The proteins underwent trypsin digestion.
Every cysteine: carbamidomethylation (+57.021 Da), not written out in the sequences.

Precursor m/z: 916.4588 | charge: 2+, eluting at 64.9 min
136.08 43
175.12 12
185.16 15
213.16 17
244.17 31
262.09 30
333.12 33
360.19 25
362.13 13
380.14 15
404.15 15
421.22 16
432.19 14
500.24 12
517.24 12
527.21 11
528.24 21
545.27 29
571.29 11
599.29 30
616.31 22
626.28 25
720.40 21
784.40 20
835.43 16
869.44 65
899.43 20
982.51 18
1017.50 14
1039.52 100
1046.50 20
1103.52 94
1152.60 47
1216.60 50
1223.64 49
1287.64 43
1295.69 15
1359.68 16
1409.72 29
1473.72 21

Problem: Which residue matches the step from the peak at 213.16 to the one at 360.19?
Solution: The spacing comes out at 147.03. That corresponds to methionine (M) with oxidation, residue mass 147.04.

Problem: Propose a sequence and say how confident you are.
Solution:
- IVM[Oxidation]NAALGFDTYVVM[Oxidation]R, 0.99

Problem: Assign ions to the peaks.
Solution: y9-CH4SO = 1039.52, y9 = 1103.52, y10 = 1216.60, y11-CH4SO = 1223.64, y10-CH4SO = 1152.60, y11 = 1287.64, Imm-Y = 136.08, internal M[Oxidation]NA = 333.12, internal M[Oxidation]N = 262.09, b6-NH3 = 599.29, b5 = 545.27, b3 = 360.19, b6 = 616.31, y6-CH4SO = 720.40, y7 = 899.43, y6 = 784.40, y8 = 1046.50, b2 = 213.16, y3 = 421.22, y7-CH4SO = 835.43, a2 = 185.16, internal DTY = 380.14, internal VM[Oxidation]NA = 432.19, internal DTY-H2O = 362.13, y1 = 175.12

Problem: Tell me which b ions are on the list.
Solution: b2, b3, b5 and b6.

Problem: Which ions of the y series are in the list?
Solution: y1, y3, y6, y7, y8, y9, y10 and y11.

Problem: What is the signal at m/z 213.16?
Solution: The ion at m/z 213.16 is b2, corresponding to the first 2 residues (IV), charge 1+.

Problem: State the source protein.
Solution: Ubiquitin-like modifier-activating enzyme ATG7 (SMACR_06539, A0A8S8ZXM5), residues 495 to 510; it is shared, with other genes numbering 1.